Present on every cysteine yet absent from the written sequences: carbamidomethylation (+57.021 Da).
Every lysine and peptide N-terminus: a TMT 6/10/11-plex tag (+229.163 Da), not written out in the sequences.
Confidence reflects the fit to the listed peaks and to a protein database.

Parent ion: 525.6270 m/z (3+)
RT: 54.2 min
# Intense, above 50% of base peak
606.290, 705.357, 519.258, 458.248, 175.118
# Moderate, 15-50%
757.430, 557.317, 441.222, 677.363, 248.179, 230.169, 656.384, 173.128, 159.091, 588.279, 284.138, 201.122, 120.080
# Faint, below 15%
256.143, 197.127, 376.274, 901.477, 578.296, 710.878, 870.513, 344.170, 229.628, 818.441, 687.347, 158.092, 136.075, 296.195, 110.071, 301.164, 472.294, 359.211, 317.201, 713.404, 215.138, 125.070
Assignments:
| m/z | ion |
|---|---|
| 175.118 | y1 |
| 458.248 | y3 |
| 229.628 | y3^2 |
| 557.317 | y4 |
| 656.384 | y5 |
| 757.430 | y6 |
| 870.513 | y7 |
| 317.201 | b1 |
| 519.258 | b3 |
| 606.290 | b4 |
| 705.357 | b5 |
| 818.441 | b6 |
| 158.092 | y1-NH3 |
| 344.170 | y2-NH3 |
| 441.222 | y3-NH3 |
| 588.279 | b4-H2O |
| 687.347 | b5-H2O |
| 901.477 | b7-H2O |
| 578.296 | a4 |
| 677.363 | a5 |
| 173.128 | TV-CO internal |
| 197.127 | VP internal |
| 201.122 | TV internal |
| 215.138 | IT internal |
| 256.143 | PW-CO internal |
| 284.138 | PW internal |
| 296.195 | VVP internal |
| 159.091 | imm W |
| 230.169 | tag ion |
Possible peptides:
1) SSDSVITVVPWR - 0.99
Mods: only the fixed ones | Elemental formula: C68[13C]4H116N17[15N]O21 | Cleavages seen: 9 of 11 | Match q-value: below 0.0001 | Protein: Protein SLX4IP (Slx4ip, Q9D7Y9) | Position in protein: 193-204 | Order taken from the database: S2-D3, P10-W11

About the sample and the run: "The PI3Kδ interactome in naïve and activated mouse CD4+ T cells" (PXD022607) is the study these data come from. The material is from Mus musculus. Sample conditions: material: CD4+ T cell blasts; extract: streptavidin affinity purification; mixed: p110δ-AviTag vs control pull-down, unstimulated vs TCR-stimulated. enzyme=trypsin. Which instrument and fragmentation? Q Exactive Plus and HCD.